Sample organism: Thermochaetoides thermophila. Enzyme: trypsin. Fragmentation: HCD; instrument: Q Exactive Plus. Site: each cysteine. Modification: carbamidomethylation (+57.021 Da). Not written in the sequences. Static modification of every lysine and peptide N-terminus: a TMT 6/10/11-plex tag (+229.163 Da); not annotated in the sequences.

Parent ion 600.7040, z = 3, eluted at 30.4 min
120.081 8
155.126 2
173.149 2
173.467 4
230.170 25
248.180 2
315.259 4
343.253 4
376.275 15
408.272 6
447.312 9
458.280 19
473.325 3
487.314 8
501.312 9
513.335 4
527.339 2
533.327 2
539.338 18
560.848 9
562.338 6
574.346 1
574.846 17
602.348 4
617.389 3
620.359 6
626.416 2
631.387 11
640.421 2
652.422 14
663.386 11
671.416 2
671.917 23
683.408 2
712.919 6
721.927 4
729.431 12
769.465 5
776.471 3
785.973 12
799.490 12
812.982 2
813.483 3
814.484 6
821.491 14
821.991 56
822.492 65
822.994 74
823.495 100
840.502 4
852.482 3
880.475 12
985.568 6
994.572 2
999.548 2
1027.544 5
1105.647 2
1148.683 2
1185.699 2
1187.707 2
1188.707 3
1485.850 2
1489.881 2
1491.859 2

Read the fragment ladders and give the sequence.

At charge 3+, a precursor m/z of 600.7040 gives a neutral mass of 1799.090 Da.

y series, read from the C-terminus, beginning at water plus a proton (19.018):
y1 376.275: +357.257 = K(+229.16)
y2 539.338: +163.063 = Y
y3 652.422: +113.084 = L/I
y4 799.490: +147.068 = F
y5 985.568: +186.078 = W
Remainder from the last y ion to MH+: 814.53 = a gap that this step does not resolve

b series, N-terminal residue first, counted from a proton (1.007):
b1 343.253: +342.246 = L/I with the terminal +229.16
b2 458.280: +115.027 = D
b? 1148.683: +690.403 = a gap that this step does not resolve
Between the last b ion and the whole peptide (MH+ - H2O): 633.40 = a gap that this step does not resolve

b 458.280 plus y 985.568 differs from the neutral mass plus two protons by 357.26 = K(+229.16)

The assignment is IDKWFLYK, and calculation gives its mass as 1799.095 Da. Caveat: nothing in these steps tells L from I.

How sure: firm, 99%
Labelled peaks: 376.275 = y1; 539.338 = y2; 652.422 = y3; 799.490 = y4; 985.568 = y5; 671.917 = y6++; 729.431 = y7++; 343.253 = b1; 458.280 = b2; 408.272 = b3++; 501.312 = b4++; 1148.683 = b5; 574.846 = b5++; 631.387 = b6++; 712.919 = b7++; 315.259 = a1; 120.081 = F immonium; 230.170 = tag ion